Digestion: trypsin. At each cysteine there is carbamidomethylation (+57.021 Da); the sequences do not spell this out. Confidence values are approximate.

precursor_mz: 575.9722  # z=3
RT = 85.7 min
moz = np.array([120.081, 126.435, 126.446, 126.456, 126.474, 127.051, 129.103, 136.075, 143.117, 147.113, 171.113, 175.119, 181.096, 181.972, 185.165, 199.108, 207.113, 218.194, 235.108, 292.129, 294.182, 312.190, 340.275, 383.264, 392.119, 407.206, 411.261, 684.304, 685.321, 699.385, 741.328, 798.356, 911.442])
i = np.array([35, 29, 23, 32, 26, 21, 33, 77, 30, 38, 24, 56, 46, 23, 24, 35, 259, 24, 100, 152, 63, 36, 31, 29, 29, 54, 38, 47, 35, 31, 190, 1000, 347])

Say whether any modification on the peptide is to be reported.
No, there is none to report.

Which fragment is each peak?
175.119 is y1, 407.206 is y3, 684.304 is y6, 741.328 is y7, 798.356 is y8, 911.442 is y9, 235.108 is b2, 292.129 is b3, 207.113 is a2, 143.117 is internal-GL-CO, 171.113 is internal-GL, 181.096 is internal-PT-H2O, 199.108 is internal-PT, 294.182 is internal-LPT-H2O, 312.190 is internal-LPT, 383.264 is internal-LVLG, 411.261 is internal-PTLV, 120.081 is imm. F, 136.075 is imm. Y

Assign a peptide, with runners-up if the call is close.
  SFGLPTLVLGGGGYTMR	0.99

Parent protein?
histone deacetylase (SMACR_01503, A0A8S8ZF22), residues 307 to 323.